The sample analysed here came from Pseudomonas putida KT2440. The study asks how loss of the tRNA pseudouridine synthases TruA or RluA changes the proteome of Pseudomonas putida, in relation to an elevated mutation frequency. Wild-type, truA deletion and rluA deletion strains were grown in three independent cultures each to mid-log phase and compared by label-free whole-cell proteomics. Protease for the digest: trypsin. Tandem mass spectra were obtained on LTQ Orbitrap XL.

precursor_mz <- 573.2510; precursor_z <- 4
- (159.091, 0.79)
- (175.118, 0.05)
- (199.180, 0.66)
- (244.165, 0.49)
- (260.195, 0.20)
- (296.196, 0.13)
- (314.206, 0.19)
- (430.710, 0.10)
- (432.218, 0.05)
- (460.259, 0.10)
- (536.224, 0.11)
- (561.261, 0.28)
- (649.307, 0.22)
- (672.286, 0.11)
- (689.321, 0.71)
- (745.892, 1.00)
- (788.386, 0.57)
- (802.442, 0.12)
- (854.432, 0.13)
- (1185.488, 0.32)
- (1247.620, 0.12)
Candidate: MGEVHDGAATTDWMVQEQER
Reliability: highly likely
PTMs: none
Molecular formula: C94H144N28O35S2
Mass error: -1.8 ppm
Cleavages seen: 6 of 19
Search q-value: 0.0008
Source protein: Elongation factor G 1 (fusA, Q88QN8)
Taxon: Pseudomonas putida
Residues the ladder does not order: M1-D12, W13-M14, Q18-E19
Assignments: y1 = 175.118, y3 = 432.218, y4 = 561.261, y5 = 689.321, y6 = 788.386, b12 = 1185.488, y5-NH3 = 672.286, b5-H2O = 536.224, imm(W) = 159.091